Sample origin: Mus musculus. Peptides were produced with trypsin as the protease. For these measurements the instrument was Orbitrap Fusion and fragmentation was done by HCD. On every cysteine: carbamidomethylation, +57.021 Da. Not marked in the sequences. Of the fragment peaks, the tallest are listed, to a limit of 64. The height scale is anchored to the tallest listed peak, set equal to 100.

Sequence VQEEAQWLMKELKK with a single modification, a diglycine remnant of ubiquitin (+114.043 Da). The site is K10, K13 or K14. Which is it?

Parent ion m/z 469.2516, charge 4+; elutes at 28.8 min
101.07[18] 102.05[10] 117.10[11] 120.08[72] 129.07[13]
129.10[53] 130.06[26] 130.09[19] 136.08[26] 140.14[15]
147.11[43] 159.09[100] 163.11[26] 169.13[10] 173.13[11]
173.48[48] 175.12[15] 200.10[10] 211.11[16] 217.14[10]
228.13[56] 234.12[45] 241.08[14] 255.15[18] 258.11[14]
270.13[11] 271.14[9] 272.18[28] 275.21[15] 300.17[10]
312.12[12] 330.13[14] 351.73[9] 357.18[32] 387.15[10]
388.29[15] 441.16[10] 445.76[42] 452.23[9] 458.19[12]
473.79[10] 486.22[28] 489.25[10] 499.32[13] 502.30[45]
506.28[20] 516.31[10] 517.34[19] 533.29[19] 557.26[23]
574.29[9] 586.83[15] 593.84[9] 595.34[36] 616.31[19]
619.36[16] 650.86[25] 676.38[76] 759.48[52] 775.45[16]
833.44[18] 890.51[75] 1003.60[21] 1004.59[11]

Position of the modification: K10. Written out: VQEEAQWLMK(+114.04)ELKK. Take y2 at 275.21, y3 at 388.29 and y4 at 517.34: this evidence fits K10 and not K13. The site that agrees with y1 at 147.11, y2 at 275.21 and y4 at 517.34 is K10 and not K14.

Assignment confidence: very high
Annotated peaks: 147.11 (y1 +K); 275.21 (y2 +K); 388.29 (y3 +L); 517.34 (y4 +E); 759.48 (y5 +K(+114.04)); 890.51 (y6 +M); 445.76 (y6^2); 1003.60 (y7 +L); 502.30 (y7^2); 595.34 (y8^2 +W); 228.13 (b2 +VQ); 357.18 (b3 +E); 486.22 (b4 +E); 557.26 (b5 +A); 129.10 (y1-H2O); 130.09 (y1-NH3); 499.32 (y4-H2O); 586.83 (y8-NH3^2); 650.86 (y9-NH3^2); 211.11 (b2-NH3); 200.10 (int AQ); 258.11 (int QE); 272.18 (int WL-CO); 300.17 (int WL); 312.12 (int EEA-H2O); 330.13 (int EEA); 387.15 (int QEE); 616.31 (int LMK(+114.04)E); 101.07 (Imm-Q); 102.05 (Imm-E); 159.09 (Imm-W)